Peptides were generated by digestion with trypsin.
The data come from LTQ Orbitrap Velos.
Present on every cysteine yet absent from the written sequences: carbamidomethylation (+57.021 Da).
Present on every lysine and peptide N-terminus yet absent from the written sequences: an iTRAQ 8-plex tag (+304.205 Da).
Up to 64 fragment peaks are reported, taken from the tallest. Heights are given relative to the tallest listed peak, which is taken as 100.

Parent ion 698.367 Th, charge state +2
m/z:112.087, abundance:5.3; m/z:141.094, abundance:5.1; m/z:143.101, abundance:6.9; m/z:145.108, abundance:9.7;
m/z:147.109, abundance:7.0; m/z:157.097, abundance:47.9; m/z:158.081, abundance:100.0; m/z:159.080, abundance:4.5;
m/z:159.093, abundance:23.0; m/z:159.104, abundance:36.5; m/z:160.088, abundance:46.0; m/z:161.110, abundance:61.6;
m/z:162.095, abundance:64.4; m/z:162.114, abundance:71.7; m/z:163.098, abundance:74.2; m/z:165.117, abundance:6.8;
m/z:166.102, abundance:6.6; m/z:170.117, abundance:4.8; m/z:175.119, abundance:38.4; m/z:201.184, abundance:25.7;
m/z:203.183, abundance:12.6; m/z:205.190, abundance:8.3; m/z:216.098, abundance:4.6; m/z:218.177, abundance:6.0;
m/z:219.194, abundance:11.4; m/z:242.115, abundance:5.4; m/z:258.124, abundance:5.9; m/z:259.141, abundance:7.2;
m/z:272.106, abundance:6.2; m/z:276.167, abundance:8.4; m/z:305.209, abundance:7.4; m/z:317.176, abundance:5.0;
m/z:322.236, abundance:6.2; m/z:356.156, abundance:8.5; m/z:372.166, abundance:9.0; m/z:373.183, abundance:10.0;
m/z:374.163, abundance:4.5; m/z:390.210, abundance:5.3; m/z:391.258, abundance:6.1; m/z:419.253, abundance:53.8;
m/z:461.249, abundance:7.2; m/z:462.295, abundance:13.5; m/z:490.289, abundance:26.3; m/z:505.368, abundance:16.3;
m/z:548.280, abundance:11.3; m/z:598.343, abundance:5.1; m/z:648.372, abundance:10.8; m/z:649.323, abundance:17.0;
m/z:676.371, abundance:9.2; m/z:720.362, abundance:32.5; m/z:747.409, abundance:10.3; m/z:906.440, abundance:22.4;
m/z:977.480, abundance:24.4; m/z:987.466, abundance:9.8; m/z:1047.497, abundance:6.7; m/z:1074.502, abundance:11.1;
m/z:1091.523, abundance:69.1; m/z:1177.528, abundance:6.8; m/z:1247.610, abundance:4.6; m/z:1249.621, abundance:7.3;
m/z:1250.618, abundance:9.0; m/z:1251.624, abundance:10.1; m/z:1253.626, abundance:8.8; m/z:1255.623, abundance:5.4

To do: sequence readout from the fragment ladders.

The neutral mass calculated from the precursor m/z 698.367 and charge 2+ is 1394.719 Da.

y ladder, read from the C-terminal end, beginning with water plus a proton (19.018):
y1 175.119: +156.101 = R
y2 276.167: +101.048 = T
y3 390.210: +114.043 = N
y4 461.249: +71.039 = A
y5 548.280: +87.031 = S
y6 649.323: +101.043 = T
y7 720.362: +71.039 = A
y8 906.440: +186.078 = W
y9 977.480: +71.040 = A
Gap between the last y ion and the whole peptide (MH+): 418.25 = N with the terminal +304.21

b series, N-terminal end first, starting from the mass of a proton (1.007):
b1 419.253: +418.246 = N with the terminal +304.21
b2 490.289: +71.036 = A
b3 676.371: +186.082 = W
b4 747.409: +71.038 = A

For the matched peptide, NAWATSANTR, the calculated mass is 1394.721 Da.

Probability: 99%
Explained peaks: 419.253 = b(1), 175.119 = y(1), 720.362 = y(7), 490.289 = b(2), 977.480 = y(9), 159.093 = Imm-W, 906.440 = y(8), 649.323 = y(6), 462.295 = a(2), 548.280 = y(5), 648.372 = a(3), 747.409 = b(4), 373.183 = y(3)-NH3, 676.371 = b(3), 276.167 = y(2), 259.141 = y(2)-NH3, 461.249 = y(4), 391.258 = a(1), 390.210 = y(3), 112.087 = Imm-R-NH3